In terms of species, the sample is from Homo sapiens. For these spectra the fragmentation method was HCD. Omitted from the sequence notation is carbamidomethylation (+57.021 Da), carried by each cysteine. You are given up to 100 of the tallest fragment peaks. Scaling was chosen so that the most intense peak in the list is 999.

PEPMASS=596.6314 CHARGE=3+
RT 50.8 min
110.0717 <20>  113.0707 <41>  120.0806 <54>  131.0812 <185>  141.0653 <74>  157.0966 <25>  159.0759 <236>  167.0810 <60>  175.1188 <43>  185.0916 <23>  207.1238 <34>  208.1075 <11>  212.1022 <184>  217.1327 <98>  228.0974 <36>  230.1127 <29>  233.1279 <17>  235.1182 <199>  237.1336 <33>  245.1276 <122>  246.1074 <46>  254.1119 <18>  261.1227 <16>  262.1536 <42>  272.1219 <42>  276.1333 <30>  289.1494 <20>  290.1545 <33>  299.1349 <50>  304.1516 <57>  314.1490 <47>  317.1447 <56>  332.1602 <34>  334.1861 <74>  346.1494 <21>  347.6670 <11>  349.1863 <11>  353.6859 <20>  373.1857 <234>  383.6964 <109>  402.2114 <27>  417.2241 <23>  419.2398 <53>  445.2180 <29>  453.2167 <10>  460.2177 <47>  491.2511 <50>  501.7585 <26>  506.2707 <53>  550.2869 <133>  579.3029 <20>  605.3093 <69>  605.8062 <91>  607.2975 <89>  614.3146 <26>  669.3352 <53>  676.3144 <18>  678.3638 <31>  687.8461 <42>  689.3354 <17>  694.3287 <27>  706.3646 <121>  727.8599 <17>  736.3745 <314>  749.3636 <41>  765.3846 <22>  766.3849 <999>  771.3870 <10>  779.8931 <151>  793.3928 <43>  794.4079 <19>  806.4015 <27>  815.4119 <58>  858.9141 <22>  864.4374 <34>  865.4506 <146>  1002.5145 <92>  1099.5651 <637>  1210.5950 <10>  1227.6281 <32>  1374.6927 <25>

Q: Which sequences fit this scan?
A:
1. ASASPFQPHVPYSPFR - 99%

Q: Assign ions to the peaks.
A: {"imm. H": 110.0717, "imm. F": 120.0806, "a2": 131.0812, "b2-H2O": 141.0653, "internal SP-CO": 157.0966, "b2": 159.0759, "internal SP-H2O": 167.0810, "y1": 175.1188, "internal SP": 185.0916, "internal PH-CO": 207.1238, "b3-H2O": 212.1022, "internal SAS-H2O": 228.0974, "b3": 230.1127, "internal PY-CO": 233.1279, "internal PH": 235.1182, "internal HV": 237.1336, "y4-NH3²⁺": 245.1276, "internal SAS": 246.1074, "internal PY": 261.1227, "internal FQ": 276.1333, "a4": 289.1494, "b4-H2O": 299.1349, "internal SPF-H2O": 314.1490, "b4": 317.1447, "internal SPF": 332.1602, "internal PHV": 334.1861, "internal PFQ": 373.1857, "y6²⁺": 383.6964, "y3-NH3": 402.2114, "y3": 419.2398, "b9-H2O²⁺": 453.2167, "internal SPFQ": 460.2177, "y8²⁺": 501.7585, "y4": 506.2707, "y9²⁺": 550.2869, "y10-H2O²⁺": 605.3093, "y10-NH3²⁺": 605.8062, "internal PFQPH": 607.2975, "y10²⁺": 614.3146, "y5": 669.3352, "b13-H2O²⁺": 676.3144, "y11²⁺": 687.8461, "internal PFQPHV": 706.3646, "y12-NH3²⁺": 727.8599, "y12²⁺": 736.3745, "y6-NH3": 749.3636, "y6": 766.3849, "y13-NH3²⁺": 771.3870, "y13²⁺": 779.8931, "y14-H2O²⁺": 806.4015, "y14²⁺": 815.4119, "y7": 865.4506, "y8": 1002.5145, "y9": 1099.5651, "y10-NH3": 1210.5950, "y10": 1227.6281, "y11": 1374.6927}

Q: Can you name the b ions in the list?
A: b2, b3 and b4.

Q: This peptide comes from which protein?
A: Protein LSM14 homolog B (LSM14B, Q9BX40), residues 103 to 118.